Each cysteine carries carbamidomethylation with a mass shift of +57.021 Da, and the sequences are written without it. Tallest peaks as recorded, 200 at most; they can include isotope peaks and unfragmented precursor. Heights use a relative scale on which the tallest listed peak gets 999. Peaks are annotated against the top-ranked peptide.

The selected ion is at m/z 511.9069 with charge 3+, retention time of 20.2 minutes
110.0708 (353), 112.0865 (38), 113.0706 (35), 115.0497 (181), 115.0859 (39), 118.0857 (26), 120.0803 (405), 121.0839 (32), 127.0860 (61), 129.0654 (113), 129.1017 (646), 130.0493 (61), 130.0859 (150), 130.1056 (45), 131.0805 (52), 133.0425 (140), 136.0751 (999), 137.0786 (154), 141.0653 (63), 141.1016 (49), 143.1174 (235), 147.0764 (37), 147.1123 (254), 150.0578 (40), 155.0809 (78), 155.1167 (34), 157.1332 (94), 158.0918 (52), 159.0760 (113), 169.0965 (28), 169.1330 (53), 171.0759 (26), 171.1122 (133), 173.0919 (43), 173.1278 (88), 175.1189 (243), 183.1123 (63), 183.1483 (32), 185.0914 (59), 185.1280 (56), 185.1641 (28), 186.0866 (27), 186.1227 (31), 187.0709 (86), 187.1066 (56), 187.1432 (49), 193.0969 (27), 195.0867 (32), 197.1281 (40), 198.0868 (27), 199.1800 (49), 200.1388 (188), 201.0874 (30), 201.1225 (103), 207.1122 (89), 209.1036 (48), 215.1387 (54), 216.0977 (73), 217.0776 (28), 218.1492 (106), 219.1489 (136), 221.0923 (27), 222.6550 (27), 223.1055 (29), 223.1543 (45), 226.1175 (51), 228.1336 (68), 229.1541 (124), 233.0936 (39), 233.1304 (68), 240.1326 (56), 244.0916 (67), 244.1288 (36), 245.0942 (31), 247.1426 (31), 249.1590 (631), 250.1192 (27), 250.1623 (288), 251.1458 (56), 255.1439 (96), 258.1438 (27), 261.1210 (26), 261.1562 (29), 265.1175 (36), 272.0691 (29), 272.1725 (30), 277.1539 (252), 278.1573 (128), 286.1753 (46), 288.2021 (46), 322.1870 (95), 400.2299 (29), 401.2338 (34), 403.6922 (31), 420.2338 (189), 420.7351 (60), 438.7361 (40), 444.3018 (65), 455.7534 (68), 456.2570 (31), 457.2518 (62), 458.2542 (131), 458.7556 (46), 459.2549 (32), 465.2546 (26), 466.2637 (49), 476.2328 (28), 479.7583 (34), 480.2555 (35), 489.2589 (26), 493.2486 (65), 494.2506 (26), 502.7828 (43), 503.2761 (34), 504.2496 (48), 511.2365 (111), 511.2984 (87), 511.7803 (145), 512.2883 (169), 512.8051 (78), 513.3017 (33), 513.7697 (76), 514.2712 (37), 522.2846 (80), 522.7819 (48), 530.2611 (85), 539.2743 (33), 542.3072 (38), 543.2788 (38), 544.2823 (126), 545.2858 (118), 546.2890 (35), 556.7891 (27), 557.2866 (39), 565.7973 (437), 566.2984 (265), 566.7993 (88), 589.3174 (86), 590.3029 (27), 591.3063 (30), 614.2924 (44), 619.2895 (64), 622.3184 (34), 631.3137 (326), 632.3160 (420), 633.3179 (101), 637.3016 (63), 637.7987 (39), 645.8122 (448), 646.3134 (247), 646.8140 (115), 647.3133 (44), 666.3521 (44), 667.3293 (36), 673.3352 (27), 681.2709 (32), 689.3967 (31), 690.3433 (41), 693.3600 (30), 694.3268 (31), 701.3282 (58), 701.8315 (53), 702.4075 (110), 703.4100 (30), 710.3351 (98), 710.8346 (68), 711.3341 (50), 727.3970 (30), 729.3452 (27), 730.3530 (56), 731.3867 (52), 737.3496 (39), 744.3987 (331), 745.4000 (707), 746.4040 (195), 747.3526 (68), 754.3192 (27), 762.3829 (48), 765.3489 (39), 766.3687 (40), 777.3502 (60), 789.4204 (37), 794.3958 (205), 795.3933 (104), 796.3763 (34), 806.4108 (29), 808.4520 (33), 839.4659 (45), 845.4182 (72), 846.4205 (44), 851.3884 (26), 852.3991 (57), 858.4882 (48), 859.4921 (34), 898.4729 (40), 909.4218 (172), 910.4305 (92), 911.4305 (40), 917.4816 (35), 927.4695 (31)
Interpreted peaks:
mz,ion
175.1189,y_1
288.2021,y_2
444.3018,y_3
222.6550,y_3²⁺
401.2338,y_6²⁺
458.2542,y_7²⁺
522.2846,y_8²⁺
565.7973,y_9²⁺
645.8122,y_10²⁺
710.3351,y_11²⁺
115.0497,b_2
244.0916,b_3
158.0918,y_1-NH3
542.3072,y_4-NH3
898.4729,y_7-NH3
513.7697,y_8-NH3²⁺
556.7891,y_9-H2O²⁺
557.2866,y_9-NH3²⁺
637.3016,y_10-NH3²⁺
701.3282,y_11-H2O²⁺
216.0977,a_3
112.0865,imm(R-NH3)
133.0425,imm(C(cam))
458.7556,y_7²⁺ 13C
459.2549,y_7²⁺ 13C2
514.2712,y_8-NH3²⁺ 13C
522.7819,y_8²⁺ 13C
566.2984,y_9²⁺ 13C
566.7993,y_9²⁺ 13C2
637.7987,y_10-NH3²⁺ 13C
646.3134,y_10²⁺ 13C
646.8140,y_10²⁺ 13C2
647.3133,y_10²⁺ 13C3
701.8315,y_11-H2O²⁺ 13C
710.8346,y_11²⁺ 13C
711.3341,y_11²⁺ 13C2
Sequences that fit:
1. GGECSQNEIDRLR (confidence 99%)
PTMs: only the fixed ones | Molecular formula: C59H100N22O24S | Theoretical neutral mass: 1532.7002 Da | Precursor error: -0.8 ppm | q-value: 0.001 | Precursor neutral mass: 1532.699 Da | Peptide ends: one end was not made by the enzyme

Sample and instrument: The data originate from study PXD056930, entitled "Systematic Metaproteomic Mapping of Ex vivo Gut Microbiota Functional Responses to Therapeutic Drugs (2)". Sample details: organism: human gut metagenome; material: feces (ex vivo cultured gut microbiota). enzyme=trypsin. Spectra from Orbitrap Exploris 480, fragmentation method HCD.